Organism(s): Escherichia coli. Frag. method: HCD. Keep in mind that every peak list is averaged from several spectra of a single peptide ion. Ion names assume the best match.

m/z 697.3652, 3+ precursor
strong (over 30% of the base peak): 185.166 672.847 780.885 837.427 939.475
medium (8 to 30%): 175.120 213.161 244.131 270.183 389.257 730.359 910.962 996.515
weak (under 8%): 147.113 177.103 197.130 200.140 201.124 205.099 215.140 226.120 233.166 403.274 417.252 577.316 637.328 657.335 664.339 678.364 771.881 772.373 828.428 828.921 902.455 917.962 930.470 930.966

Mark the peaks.
175.120 = y1; 577.316 = y5; 678.364 = y6; 902.455 = y8; 637.328 = y12++; 672.847 = y13++; 730.359 = y14++; 780.885 = y15++; 837.427 = y16++; 910.962 = y17++; 939.475 = y18++; 213.161 = b2; 270.183 = b3; 417.252 = b4; 664.339 = y13-NH3++; 771.881 = y15-H2O++; 772.373 = y15-NH3++; 828.428 = y16-H2O++; 828.921 = y16-NH3++; 930.470 = y18-H2O++; 930.966 = y18-NH3++; 185.166 = a2; 389.257 = a4; 177.103 = internal GF-CO; 197.130 = internal IT-H2O; 201.124 = internal SI; 205.099 = internal GF; 215.140 = internal IT

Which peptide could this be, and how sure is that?
1) VLGFITDAGGRTSHTSIMAR (prob. 99%)